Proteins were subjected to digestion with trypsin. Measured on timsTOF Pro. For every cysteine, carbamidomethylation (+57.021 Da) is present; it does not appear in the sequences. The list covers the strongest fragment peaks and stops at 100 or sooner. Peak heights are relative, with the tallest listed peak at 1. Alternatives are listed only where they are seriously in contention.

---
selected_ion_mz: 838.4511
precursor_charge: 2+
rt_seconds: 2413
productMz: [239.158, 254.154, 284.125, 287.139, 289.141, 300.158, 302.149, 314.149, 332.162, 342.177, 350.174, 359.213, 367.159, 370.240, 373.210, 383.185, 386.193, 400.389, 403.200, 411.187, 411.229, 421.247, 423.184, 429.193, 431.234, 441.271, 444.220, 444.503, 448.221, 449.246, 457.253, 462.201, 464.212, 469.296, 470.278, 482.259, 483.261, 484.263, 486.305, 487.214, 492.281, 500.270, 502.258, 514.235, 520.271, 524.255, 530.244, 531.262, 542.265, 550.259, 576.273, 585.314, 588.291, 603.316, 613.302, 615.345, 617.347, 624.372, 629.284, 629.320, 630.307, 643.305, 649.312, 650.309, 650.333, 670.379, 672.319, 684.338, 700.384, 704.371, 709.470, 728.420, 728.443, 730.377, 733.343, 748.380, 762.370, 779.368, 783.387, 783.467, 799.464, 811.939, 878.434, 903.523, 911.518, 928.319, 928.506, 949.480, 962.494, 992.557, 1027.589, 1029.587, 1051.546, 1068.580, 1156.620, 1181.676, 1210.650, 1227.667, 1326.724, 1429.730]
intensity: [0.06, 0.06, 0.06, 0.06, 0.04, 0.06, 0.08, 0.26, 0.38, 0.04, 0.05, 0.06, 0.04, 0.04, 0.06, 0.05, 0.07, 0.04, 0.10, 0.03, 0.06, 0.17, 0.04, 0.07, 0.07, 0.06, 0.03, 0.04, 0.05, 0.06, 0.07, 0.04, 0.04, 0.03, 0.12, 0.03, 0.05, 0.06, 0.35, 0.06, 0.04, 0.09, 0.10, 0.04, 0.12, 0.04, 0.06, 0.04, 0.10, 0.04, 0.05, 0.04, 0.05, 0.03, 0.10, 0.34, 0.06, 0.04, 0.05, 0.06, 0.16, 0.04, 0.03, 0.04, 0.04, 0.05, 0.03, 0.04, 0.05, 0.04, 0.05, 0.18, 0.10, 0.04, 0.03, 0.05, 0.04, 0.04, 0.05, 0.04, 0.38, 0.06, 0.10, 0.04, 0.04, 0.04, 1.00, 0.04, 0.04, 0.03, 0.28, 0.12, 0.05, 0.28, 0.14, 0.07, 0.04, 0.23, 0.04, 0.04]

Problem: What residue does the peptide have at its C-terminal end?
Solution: Arginine (R)

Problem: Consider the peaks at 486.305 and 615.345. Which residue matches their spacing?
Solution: The step is 129.040; glutamate (E) has residue mass 129.043 and matches it.

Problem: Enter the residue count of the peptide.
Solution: It contains 15 residues.

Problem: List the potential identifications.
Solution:
1. FTTVAEVEALEPTIR (0.99)

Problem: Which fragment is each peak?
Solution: 486.305 y4+; 615.345 y5+; 728.420 y6+; 799.464 y7+; 928.506 y8+; 1027.589 y9+; 1156.620 y10+; 1227.667 y11+; 1326.724 y12+; 350.174 b3+; 449.246 b4+; 520.271 b5+; 649.312 b6+; 748.380 b7+; 1210.650 y11-NH3+; 332.162 b3-H2O+; 431.234 b4-H2O+; 502.258 b5-H2O+; 730.377 b7-H2O+; 421.247 a4+; 492.281 a5+; 373.210 int(TTVA)

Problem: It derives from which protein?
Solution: OmdA-family protein (CCNA_01299, A0A0H3C7M3), residues 107 to 121.

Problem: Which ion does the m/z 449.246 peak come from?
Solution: The signal at m/z 449.246 corresponds to b4+, namely the first 4 residues (FTTV), charge 1+.